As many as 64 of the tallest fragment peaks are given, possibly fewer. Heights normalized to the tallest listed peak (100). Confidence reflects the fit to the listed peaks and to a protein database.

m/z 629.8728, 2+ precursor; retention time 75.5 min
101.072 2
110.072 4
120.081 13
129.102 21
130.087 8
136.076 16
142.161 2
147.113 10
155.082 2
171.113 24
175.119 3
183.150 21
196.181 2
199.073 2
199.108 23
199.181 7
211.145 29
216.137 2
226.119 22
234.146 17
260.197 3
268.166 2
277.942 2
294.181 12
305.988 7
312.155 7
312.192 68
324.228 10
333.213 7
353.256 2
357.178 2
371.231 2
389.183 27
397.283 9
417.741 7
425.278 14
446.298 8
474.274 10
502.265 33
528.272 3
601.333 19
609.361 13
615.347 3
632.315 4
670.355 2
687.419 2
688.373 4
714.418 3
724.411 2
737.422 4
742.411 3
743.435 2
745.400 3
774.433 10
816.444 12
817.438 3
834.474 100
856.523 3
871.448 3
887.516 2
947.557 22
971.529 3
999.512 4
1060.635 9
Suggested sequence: TPLLPQYLVSK
Match confidence: secure
Also possible: none
Molecular formula: C60H99N13O16; Monoisotopic mass: 1257.7333 Da; Precursor mass error: -1.8 ppm; Intensity explained: 80%; Cleavages seen: 9 of 10; Protein: Glutamate 2,3-aminomutase (eam, Q185C5); Location: 377-387; Neutral mass: 1257.731 Da
Interpreted peaks:
101.072 2 imm. Q
110.072 4 unknown
120.081 13 unknown
129.102 21 y1-H2O
130.087 8 y1-NH3
136.076 16 imm. Y
142.161 2 unknown
147.113 10 y1
155.082 2 unknown
171.113 24 a2
175.119 3 unknown
183.150 21 int(PL-CO)
196.181 2 unknown
199.073 2 unknown
199.108 23 b2
199.181 7 unknown
211.145 29 int(PL)
216.137 2 y2-H2O
226.119 22 int(PQ)
234.146 17 y2
260.197 3 unknown
268.166 2 unknown
277.942 2 unknown
294.181 12 b3-H2O
305.988 7 unknown
312.155 7 unknown
312.192 68 b3
324.228 10 int(PLL)
333.213 7 y3
353.256 2 unknown
357.178 2 unknown
371.231 2 unknown
389.183 27 int(PQY)
397.283 9 a4
417.741 7 y7^2
425.278 14 b4
446.298 8 y4
474.274 10 unknown
502.265 33 int(LPQY)
528.272 3 unknown
601.333 19 int(PQYLV)
609.361 13 y5
615.347 3 unknown
632.315 4 unknown
670.355 2 unknown
687.419 2 unknown
688.373 4 unknown
714.418 3 unknown
724.411 2 unknown
737.422 4 y6
742.411 3 unknown
743.435 2 unknown
745.400 3 unknown
774.433 10 unknown
816.444 12 unknown
817.438 3 y7-NH3
834.474 100 y7
856.523 3 unknown
871.448 3 unknown
887.516 2 unknown
947.557 22 y8
971.529 3 unknown
999.512 4 unknown
1060.635 9 y9

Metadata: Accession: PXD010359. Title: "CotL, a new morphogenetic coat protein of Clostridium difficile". Species of origin: Clostridioides difficile 630. Recorded for this sample: strain: 630; material: spores; extract: total spore proteins, urea 8 M. Proteolytic enzyme: trypsin. Precursors were fragmented using HCD; instrument: Q Exactive HF.